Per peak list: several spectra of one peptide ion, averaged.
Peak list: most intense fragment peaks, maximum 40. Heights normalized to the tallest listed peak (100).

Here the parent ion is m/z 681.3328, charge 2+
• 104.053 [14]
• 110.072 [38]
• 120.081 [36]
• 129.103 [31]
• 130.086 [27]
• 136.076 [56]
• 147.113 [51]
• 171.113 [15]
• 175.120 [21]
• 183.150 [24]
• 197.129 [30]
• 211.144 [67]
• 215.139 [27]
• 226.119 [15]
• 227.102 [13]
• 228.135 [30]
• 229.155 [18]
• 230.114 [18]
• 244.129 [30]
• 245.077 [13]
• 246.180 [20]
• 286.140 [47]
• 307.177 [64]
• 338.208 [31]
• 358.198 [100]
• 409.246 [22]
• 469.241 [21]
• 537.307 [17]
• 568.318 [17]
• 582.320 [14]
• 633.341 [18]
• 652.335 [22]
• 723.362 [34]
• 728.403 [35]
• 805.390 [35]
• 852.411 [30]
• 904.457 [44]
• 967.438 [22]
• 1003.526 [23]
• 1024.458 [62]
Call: E[-18.0106]ILGDEADQYVK
Probability: 99%
Other candidates: none in contention
Calculated mass: 1360.6511 Da
Bond coverage: 9 of 11
Species: Escherichia coli
Explained peaks:
* 147.11 = y(1) +K
* 246.18 = y(2) +V
* 409.25 = y(3) +Y
* 537.31 = y(4) +Q
* 652.34 = y(5) +D
* 723.36 = y(6) +A
* 852.41 = y(7) +E
* 967.44 = y(8) +D
* 1024.46 = y(9) +G
* 338.21 = b(3) +E[-18.0106]IL
* 129.10 = y(1)-H2O
* 130.09 = y(1)-NH3
* 229.16 = y(2)-NH3
* 197.13 = a(2)
* 286.14 = internal-LGD
* 136.08 = imm Y

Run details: The origin of the sample is Escherichia coli. Fragmentation was done with HCD.